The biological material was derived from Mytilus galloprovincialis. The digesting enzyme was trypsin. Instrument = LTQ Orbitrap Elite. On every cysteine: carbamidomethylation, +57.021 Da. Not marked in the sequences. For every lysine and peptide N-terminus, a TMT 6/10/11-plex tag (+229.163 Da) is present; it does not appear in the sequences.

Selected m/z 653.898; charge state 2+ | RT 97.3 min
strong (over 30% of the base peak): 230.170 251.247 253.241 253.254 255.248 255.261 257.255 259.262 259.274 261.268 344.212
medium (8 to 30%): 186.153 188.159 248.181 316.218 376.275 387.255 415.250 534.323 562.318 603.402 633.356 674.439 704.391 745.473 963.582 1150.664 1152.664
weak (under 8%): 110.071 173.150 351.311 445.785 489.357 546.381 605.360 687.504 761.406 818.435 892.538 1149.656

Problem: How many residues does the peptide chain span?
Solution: 9 amino acid residues.

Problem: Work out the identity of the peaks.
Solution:
230.170,tag ion
316.218,a1
344.212,b1
376.275,y1
387.255,a2
415.250,b2
489.357,y2
534.323,a3
546.381,y3
562.318,b3
603.402,y4
605.360,a4
633.356,b4
674.439,y5
704.391,b5
745.473,y6
761.406,b6
818.435,b7
892.538,y7
963.582,y8

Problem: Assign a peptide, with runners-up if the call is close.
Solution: NAFAAGGLK
P(correct): 99%

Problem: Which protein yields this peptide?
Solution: DUF7064 domain-containing protein (MGAL_10B035230, A0A8B6FXP2), residues 165 to 173.

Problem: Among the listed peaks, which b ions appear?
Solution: b1, b2, b3, b4, b5, b6 and b7.

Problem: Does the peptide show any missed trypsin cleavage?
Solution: There are none.

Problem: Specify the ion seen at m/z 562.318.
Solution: m/z 562.318 is due to b3, that is, the first 3 residues (NAF), charge 1+.